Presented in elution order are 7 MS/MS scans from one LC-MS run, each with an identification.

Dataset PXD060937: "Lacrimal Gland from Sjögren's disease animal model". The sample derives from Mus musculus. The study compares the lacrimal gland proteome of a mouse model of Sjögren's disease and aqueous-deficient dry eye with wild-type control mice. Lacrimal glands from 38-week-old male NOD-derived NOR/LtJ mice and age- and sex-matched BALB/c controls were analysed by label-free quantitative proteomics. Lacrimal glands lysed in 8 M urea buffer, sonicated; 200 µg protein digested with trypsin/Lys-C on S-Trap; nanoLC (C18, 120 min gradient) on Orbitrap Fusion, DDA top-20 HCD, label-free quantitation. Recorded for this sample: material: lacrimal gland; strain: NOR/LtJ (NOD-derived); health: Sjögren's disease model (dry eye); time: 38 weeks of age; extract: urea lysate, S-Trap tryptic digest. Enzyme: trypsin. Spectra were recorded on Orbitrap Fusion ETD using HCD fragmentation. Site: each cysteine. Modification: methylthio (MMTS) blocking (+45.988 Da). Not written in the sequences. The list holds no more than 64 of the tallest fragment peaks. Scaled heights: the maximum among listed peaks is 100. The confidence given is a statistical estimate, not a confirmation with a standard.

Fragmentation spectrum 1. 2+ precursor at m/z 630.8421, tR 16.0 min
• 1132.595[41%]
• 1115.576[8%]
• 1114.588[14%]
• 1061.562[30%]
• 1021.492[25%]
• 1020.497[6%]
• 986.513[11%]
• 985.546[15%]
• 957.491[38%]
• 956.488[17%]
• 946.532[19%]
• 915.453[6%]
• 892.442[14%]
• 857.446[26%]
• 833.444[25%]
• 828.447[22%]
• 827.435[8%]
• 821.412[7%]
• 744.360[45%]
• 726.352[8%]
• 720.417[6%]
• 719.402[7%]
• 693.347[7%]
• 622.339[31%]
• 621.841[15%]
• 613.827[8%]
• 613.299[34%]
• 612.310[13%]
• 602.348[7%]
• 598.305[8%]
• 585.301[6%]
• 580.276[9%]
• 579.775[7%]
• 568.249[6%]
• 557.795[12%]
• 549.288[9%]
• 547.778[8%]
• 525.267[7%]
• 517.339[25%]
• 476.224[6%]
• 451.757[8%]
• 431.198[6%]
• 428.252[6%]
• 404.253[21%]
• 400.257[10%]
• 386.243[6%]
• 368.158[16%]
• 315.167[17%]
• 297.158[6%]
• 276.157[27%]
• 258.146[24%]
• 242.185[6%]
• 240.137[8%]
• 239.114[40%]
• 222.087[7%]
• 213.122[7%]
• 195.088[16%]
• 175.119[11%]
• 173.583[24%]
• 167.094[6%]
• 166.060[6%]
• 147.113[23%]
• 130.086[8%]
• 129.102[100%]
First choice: KADLNSDIKEK [confident]
Chemical formula: C53H93N15O20
Taxon: Mus musculus
Residues the ladder does not order: S6-D7
Peak assignments: y1-H2O = 129.102 | y1-NH3 = 130.086 | y1 = 147.113 | y2-H2O = 258.146 | y2 = 276.157 | b3-H2O = 297.158 | b3 = 315.167 | y3-H2O = 386.243 | a4 = 400.257 | y3 = 404.253 | b4 = 428.252 | y4 = 517.339 | b5-NH3 = 525.267 | b10-NH3++ = 549.288 | b10++ = 557.795 | b6-NH3 = 612.310 | precursor-H2O++ = 621.841 | precursor-NH3++ = 622.339 | y6 = 719.402 | b7-H2O = 726.352 | b7 = 744.360 | y7 = 833.444 | b8 = 857.446 | y8 = 946.532 | b9 = 985.546 | y9 = 1061.562 | b10 = 1114.588 | y10-NH3 = 1115.576 | y10 = 1132.595

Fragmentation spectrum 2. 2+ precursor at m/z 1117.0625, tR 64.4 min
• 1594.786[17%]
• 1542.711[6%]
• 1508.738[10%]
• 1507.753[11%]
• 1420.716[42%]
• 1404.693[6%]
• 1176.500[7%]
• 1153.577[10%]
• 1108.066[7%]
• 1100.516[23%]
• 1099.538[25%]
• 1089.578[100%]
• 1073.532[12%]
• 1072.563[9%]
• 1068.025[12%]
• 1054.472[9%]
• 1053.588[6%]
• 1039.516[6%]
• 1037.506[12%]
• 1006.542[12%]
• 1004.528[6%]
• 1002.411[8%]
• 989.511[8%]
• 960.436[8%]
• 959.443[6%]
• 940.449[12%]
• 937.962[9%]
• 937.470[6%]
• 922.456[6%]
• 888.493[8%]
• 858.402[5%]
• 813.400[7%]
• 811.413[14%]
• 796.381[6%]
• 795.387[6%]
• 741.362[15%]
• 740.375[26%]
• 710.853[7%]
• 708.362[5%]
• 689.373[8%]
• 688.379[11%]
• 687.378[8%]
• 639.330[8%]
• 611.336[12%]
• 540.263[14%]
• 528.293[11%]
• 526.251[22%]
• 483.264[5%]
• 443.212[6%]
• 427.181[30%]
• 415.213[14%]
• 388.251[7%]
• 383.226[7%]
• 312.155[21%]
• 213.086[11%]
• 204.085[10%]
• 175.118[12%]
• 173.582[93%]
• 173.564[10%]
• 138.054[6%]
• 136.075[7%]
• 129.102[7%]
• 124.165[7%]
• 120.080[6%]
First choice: VPDVDISSPGINVEAPDIHMK [confident]
Chemical formula: C97H157N25O33S
Taxon: Mus musculus
Residues the ladder does not order: V1-D3, V4-D5, P9-I11, P16-D17, H19-K21
Peak assignments: y1-H2O = 129.102 | b3 = 312.155 | y3 = 415.213 | internal PDVD = 427.181 | internal DVDI = 443.212 | b5 = 526.251 | y4 = 528.293 | internal PDVDI = 540.263 | a6 = 611.336 | b6 = 639.330 | b7-H2O = 708.362 | y13++ = 710.853 | y6 = 740.375 | b8-H2O = 795.387 | y7 = 811.413 | b8 = 813.400 | y8-H2O = 922.456 | y8 = 940.449 | y9 = 1039.516 | precursor-H2O++ = 1108.066 | y10 = 1153.577 | b14-H2O = 1404.693 | y13 = 1420.716 | y14 = 1507.753 | y15 = 1594.786

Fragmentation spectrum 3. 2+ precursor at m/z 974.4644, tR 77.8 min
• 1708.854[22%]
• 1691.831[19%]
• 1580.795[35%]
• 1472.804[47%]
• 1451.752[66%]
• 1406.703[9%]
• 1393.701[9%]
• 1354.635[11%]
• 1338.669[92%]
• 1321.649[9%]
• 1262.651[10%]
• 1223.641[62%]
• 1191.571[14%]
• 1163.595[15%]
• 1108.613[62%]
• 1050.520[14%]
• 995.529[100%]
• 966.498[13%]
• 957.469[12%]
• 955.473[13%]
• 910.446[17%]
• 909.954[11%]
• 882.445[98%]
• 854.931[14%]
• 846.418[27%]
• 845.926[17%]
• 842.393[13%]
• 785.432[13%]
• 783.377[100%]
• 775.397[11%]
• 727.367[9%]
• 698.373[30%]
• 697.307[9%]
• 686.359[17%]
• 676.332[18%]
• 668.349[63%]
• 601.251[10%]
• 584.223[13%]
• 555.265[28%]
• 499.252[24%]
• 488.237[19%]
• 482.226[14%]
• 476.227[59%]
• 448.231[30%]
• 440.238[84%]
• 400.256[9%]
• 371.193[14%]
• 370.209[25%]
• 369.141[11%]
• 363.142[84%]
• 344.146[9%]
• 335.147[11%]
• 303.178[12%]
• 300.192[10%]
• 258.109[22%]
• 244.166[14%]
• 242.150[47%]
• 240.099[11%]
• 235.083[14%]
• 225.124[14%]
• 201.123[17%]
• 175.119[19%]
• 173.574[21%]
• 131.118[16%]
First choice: SLVYMYGDMLSNVGAAEK [probable]
Chemical formula: C85H134N20O28S2
Taxon: Mus musculus
Residues the ladder does not order: S1-L2, Y4-M5, G7-L10, S11-K18
Peak assignments: b2 = 201.123 | b3 = 300.192 | y8 = 775.397 | y12 = 1191.571 | y13 = 1354.635

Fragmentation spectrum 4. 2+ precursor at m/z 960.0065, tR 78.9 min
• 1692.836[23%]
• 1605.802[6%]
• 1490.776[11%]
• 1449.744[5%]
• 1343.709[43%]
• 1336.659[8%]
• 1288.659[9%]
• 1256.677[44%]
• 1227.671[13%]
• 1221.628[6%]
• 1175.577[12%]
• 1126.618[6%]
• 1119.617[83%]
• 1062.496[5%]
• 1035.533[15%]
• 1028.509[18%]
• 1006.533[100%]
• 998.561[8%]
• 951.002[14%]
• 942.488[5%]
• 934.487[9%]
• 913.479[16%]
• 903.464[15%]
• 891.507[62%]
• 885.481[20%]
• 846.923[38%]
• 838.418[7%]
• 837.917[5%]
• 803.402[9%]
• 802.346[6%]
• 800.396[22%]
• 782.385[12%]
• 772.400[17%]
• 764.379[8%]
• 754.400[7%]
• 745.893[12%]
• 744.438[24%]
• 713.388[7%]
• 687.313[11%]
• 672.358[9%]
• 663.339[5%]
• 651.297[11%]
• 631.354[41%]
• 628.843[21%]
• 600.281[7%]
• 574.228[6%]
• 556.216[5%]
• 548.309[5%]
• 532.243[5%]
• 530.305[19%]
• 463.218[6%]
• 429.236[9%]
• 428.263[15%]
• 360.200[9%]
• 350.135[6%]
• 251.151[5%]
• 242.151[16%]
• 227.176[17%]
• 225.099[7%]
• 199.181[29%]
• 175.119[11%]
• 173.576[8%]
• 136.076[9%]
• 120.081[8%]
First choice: IISDFSHLDFITGLNAR [confident]
Chemical formula: C87H135N23O26
Taxon: Mus musculus
Residues the ladder does not order: G13-L14, N15-A16
Peak assignments: immonium F = 120.081 | y1 = 175.119 | a2 = 199.181 | internal SH = 225.099 | b2 = 227.176 | internal HL = 251.151 | internal SDF = 350.135 | y3 = 360.200 | b4 = 429.236 | internal ISDF = 463.218 | y5 = 530.305 | y11++ = 628.843 | y6 = 631.354 | b6 = 663.339 | y12++ = 672.358 | y7 = 744.438 | y13++ = 745.893 | a7 = 772.400 | b7-H2O = 782.385 | b7 = 800.396 | y14++ = 803.402 | y15-H2O++ = 837.917 | y15-H2O++ 13C = 838.418 | y15++ = 846.923 | y8 = 891.507 | y16++ = 903.464 | b8 = 913.479 | precursor-H2O++ = 951.002 | y9 = 1006.533 | b9 = 1028.509 | y10 = 1119.617 | b10 = 1175.577 | y11 = 1256.677 | b11 = 1288.659 | y12 = 1343.709 | y13 = 1490.776 | y14 = 1605.802 | y15 = 1692.836
Another precursor seems to contribute: ACGDSTLTQITAGLDPVGR, 2+, precursor 960.96. Ions: y4 = 428.263 | y9 = 885.481 | y10 = 998.561 | y11 = 1126.618 | y12 = 1227.671

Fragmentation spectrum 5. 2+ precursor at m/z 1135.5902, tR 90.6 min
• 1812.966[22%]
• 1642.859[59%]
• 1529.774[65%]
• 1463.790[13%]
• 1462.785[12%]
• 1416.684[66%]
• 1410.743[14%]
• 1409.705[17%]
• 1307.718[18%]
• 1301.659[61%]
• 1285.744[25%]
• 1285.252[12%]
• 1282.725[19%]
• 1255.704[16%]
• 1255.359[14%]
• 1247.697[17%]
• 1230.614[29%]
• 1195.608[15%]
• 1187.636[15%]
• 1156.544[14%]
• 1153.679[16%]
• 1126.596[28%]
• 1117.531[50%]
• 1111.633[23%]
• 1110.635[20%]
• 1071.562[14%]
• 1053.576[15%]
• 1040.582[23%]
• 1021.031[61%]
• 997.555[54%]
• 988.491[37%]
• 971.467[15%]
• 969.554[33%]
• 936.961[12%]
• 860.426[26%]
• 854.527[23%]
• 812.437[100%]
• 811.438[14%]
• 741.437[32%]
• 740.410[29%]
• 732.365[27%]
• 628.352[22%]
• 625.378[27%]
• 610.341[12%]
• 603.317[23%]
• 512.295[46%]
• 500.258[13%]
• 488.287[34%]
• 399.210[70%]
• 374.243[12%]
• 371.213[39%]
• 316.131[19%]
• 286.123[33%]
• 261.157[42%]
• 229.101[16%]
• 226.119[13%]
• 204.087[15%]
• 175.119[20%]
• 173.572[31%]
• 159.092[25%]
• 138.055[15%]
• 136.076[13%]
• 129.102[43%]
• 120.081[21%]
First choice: KTPMGIILDALEQQEDNINK [confident]
Chemical formula: C97H164N26O34S
Taxon: Mus musculus
Residues the ladder does not order: P3-M4, G5-I6, N19-K20
Peak assignments: y1-H2O = 129.102 | internal PM = 229.101 | y2 = 261.157 | internal PMG = 286.123 | y3 = 374.243 | internal PMGI = 399.210 | y4 = 488.287 | b10-NH3++ = 512.295 | y5 = 603.317 | b6-H2O = 610.341 | internal PMGIIL = 625.378 | b6 = 628.352 | y6 = 732.365 | b7 = 741.437 | b8 = 854.527 | y7 = 860.426 | b9 = 969.554 | y8-NH3 = 971.467 | y8 = 988.491 | y18++ = 1021.031 | b10 = 1040.582 | y19++ = 1071.562 | y9 = 1117.531 | precursor-H2O++ = 1126.596 | b11 = 1153.679 | y10 = 1230.614 | b12 = 1282.725 | y11 = 1301.659 | y12 = 1416.684 | y13 = 1529.774 | y14 = 1642.859 | y16 = 1812.966

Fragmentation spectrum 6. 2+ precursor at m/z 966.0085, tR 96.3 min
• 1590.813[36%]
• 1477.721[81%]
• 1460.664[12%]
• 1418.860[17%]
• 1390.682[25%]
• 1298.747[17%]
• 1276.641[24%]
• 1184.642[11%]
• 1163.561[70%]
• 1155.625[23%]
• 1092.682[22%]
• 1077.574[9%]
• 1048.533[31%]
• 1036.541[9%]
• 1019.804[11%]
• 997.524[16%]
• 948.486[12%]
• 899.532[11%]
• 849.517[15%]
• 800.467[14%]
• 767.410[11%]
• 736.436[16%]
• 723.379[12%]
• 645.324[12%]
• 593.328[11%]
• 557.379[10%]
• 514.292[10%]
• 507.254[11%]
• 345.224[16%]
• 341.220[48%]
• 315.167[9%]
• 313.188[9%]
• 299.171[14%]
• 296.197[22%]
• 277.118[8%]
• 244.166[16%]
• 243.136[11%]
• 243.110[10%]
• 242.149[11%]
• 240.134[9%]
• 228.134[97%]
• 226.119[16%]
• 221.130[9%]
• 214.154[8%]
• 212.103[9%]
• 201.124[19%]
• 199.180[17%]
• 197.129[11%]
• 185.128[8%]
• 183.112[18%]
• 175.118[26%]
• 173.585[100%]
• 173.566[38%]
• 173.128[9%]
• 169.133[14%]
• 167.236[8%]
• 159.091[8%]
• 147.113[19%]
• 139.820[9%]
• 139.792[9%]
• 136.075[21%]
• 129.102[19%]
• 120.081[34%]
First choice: LNIISNLDCVNEVIGIR [confident]
Chemical formula: C82H143N23O26S2
Residues the ladder does not order: L1-N2, N11-E12, V13-I14, G15-I16
Peak assignments: y1 = 175.118 | b2 = 228.134 | internal ISN = 315.167 | b3 = 341.220 | y3 = 345.224 | y5 = 557.379 | y7 = 800.467 | y8 = 899.532 | y9 = 1048.533 | y10 = 1163.561 | y11 = 1276.641 | y12 = 1390.682 | y13 = 1477.721 | y14 = 1590.813

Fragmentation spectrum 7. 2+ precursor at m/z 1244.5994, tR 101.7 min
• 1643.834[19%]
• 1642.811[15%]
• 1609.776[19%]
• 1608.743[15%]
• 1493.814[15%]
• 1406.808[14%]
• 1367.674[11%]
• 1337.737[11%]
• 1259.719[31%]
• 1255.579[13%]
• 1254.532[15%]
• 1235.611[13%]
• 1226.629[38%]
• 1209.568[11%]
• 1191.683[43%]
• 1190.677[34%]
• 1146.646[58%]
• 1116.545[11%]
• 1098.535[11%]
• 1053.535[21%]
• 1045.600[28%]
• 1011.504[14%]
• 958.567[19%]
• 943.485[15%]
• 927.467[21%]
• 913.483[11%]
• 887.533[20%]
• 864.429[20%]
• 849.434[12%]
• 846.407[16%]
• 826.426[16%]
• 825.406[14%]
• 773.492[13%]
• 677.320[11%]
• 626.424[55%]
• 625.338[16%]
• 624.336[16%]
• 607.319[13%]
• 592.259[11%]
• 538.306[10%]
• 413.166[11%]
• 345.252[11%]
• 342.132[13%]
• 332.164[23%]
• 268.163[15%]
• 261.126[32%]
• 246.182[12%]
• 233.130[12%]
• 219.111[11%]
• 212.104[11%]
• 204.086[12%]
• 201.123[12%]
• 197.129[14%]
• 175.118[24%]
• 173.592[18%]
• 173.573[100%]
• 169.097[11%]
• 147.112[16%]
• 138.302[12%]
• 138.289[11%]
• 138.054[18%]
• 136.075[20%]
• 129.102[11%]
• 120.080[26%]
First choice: AFTNPEDACSFITSANFPALVVK [confident]
Chemical formula: C112H170N26O34S2
Taxon: Mus musculus
Residues the ladder does not order: A1-F2, T3-A8, P18-L20
Peak assignments: immonium F = 120.080 | y1-H2O = 129.102 | y1 = 147.112 | b2 = 219.111 | y2 = 246.182 | y3 = 345.252 | internal PEDA = 413.166 | y6 = 626.424 | y7 = 773.492 | y8 = 887.533 | y9 = 958.567 | y10 = 1045.600 | y11 = 1146.646 | precursor-H2O++ = 1235.611 | y12 = 1259.719 | y13 = 1406.808 | y14 = 1493.814 | y15 = 1642.811